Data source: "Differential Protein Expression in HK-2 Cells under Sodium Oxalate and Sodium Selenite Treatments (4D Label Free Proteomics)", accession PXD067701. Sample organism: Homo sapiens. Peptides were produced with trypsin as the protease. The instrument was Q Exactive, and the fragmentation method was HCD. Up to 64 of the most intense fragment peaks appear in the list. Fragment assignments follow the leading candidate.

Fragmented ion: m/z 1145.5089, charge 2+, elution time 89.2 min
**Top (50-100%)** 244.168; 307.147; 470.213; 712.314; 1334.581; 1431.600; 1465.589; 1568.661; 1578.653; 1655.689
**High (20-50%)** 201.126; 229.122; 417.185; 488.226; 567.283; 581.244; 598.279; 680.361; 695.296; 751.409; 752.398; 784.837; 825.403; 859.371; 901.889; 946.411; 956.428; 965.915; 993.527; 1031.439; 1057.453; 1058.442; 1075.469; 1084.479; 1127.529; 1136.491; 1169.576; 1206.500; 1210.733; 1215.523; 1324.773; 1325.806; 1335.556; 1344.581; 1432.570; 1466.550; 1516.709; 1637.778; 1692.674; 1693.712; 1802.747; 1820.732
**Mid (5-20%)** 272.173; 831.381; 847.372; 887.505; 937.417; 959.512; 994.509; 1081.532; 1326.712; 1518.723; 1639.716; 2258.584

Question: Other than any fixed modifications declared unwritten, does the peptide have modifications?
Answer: Yes, carbamidomethylation on C18.

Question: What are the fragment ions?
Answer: [(307.147, "y2+"), (470.213, "y3+"), (712.314, "y5+"), (825.403, "y6+"), (956.428, "y7+"), (1084.479, "y8+"), (1215.523, "y9+"), (1344.581, "y10+"), (1431.600, "y11+"), (1568.661, "y12+"), (784.837, "y12++"), (1655.689, "y13+"), (1802.747, "y14+"), (901.889, "y14++"), (937.417, "y15++"), (965.915, "y16++"), (1031.439, "y17++"), (229.122, "b2+"), (417.185, "b4+"), (488.226, "b5+"), (859.371, "b8+"), (946.411, "b9+"), (1075.469, "b10+"), (1206.500, "b11+"), (1465.589, "b13+"), (1578.653, "b14+"), (581.244, "y4-NH3+"), (1057.453, "b10-H2O+"), (201.126, "a2+"), (831.381, "a8+"), (1136.491, "p-H2O++")]

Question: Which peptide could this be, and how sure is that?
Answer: DIMGAFSHSEMQMINQYC[+57.0215]K
Certainty: 99%